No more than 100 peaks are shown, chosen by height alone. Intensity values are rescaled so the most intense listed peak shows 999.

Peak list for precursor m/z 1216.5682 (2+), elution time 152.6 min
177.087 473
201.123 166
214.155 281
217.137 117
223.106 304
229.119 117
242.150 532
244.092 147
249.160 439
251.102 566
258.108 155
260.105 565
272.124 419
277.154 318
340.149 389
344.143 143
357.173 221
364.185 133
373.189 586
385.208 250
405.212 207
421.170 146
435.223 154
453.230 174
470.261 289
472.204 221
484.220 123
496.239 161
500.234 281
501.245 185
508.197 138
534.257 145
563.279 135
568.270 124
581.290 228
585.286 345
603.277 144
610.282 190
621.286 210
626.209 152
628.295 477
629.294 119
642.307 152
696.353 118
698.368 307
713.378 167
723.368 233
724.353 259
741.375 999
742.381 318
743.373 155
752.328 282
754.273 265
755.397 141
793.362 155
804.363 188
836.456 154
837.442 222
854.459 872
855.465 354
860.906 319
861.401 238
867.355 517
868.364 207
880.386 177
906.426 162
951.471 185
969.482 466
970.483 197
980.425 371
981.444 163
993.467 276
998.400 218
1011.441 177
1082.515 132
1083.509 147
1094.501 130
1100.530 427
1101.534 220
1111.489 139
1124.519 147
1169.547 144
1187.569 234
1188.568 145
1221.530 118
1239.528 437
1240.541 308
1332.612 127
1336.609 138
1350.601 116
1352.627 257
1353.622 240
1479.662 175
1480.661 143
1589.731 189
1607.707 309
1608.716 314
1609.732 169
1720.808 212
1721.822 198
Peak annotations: y2+ = 177.087 | y3+ = 340.149 | y4+ = 453.230 | y5+ = 581.290 | y9+ = 1082.515 | y11+ = 1332.612 | b3+ = 272.124 | b4+ = 385.208 | b5+ = 500.234 | b6+ = 628.295 | b7+ = 741.375 | b8+ = 854.459 | b9+ = 969.482 | b10+ = 1100.530 | b11+ = 1187.569 | b13+ = 1479.662 | b14+ = 1607.707 | b15+ = 1720.808 | y4-H2O+ = 435.223 | y5-H2O+ = 563.279 | b6-H2O+ = 610.282 | b7-H2O+ = 723.368 | b7-NH3+ = 724.353 | b8-H2O+ = 836.456 | b8-NH3+ = 837.442 | b9-H2O+ = 951.471 | b10-NH3+ = 1083.509 | b11-H2O+ = 1169.547 | b14-H2O+ = 1589.731 | a7+ = 713.378 | int. DLD = 344.143 | int. LDQ = 357.173 | int. LYS = 364.185 | int. QLM = 373.189 | int. QLY = 405.212 | int. YEQ = 421.170 | int. LDQL = 470.261 | int. DLDQ = 472.204 | int. QLMQ = 501.245 | int. YEQL = 534.257 | b6+ isotope = 629.294 | b7+ isotope = 742.381 | b8+ isotope = 855.465 | b9+ isotope = 970.483 | b10+ isotope = 1101.534 | b11+ isotope = 1188.568 | b13+ isotope = 1480.661 | b14+ isotope = 1608.716 | b14+ 2nd isotope = 1609.732 | b15+ isotope = 1721.822
Assignment: GVDLDQLLDMSYEQLMQLYSA
Estimated probability: 0.99
Calculated monoisotopic mass: 2431.1287 Da; Precursor mass error: -2.8 ppm; Explained intensity: 53%; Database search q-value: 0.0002; Precursor neutral mass: 2431.122 Da; Peptide ends: one end was not made by the enzyme; Stretches of unproven order: G1-D3, S20-A21

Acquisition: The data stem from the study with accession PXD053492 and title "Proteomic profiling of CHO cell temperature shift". The sample derives from Cricetulus griseus. Protease: trypsin. Recorded with HCD fragmentation (instrument: Orbitrap Eclipse).